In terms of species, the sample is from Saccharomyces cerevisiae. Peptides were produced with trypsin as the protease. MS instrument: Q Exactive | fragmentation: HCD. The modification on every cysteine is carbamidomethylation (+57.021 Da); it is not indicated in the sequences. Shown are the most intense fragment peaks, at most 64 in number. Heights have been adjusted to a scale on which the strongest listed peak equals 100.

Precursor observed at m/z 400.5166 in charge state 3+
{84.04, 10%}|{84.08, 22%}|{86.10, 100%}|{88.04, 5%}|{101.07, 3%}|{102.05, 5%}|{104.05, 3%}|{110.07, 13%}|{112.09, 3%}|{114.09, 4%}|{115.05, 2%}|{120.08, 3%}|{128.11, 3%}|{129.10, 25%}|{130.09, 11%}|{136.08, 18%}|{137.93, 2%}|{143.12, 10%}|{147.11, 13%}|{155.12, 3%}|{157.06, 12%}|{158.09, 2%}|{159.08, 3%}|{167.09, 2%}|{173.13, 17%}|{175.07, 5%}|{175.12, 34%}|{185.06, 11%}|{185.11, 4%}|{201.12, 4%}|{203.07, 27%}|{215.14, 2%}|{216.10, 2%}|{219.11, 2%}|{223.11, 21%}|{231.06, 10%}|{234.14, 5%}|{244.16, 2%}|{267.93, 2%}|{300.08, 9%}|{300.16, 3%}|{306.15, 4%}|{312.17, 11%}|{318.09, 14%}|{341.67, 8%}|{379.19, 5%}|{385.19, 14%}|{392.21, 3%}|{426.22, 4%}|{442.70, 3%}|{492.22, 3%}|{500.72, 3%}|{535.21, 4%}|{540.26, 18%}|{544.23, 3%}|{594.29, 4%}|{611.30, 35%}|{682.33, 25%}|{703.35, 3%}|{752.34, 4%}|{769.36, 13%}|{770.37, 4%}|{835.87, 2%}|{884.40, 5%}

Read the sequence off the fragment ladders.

The precursor, m/z 400.5166 with charge state 3+, has neutral mass 1198.528 Da.

Reading from the C-terminal end, the y series starts at water plus a proton (19.018):
y1 175.12: +156.10 = R
y2 312.17: +137.05 = H
y3 426.22: +114.05 = N
y4 540.26: +114.04 = N
y5 611.30: +71.04 = A
y6 682.33: +71.03 = A
y7 769.36: +87.03 = S
y8 884.40: +115.04 = D
From the last y ion up to MH+: 315.14 = tentatively E + W, order unknown

These singly charged ions give only part of the sequence: [gap 315.14]DSAANNHR.

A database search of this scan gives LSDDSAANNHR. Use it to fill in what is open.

315.14: LSD, 315.143 by calculation
The whole peptide comes to 1198.533 Da, against 1198.528 measured.

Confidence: 0.99
Ions assigned: 86.10 imm. L/I, 88.04 imm. D, 110.07 imm. H, 112.09 imm. R-NH3, 158.09 y1-NH3+, 159.08 internal SA, 173.13 a2+, 175.07 internal SD-CO, 175.12 y1+, 185.06 internal SD-H2O, 201.12 b2+, 203.07 internal SD, 231.06 internal DD, 300.08 internal SDD-H2O, 306.15 y5++, 312.17 y2+, 318.09 internal SDD, 341.67 y6++, 385.19 y7++, 426.22 y3+, 442.70 y8++, 535.21 y10-NH3++, 540.26 y4+, 594.29 y5-NH3+, 611.30 y5+, 682.33 y6+, 752.34 y7-NH3+, 769.36 y7+, 884.40 y8+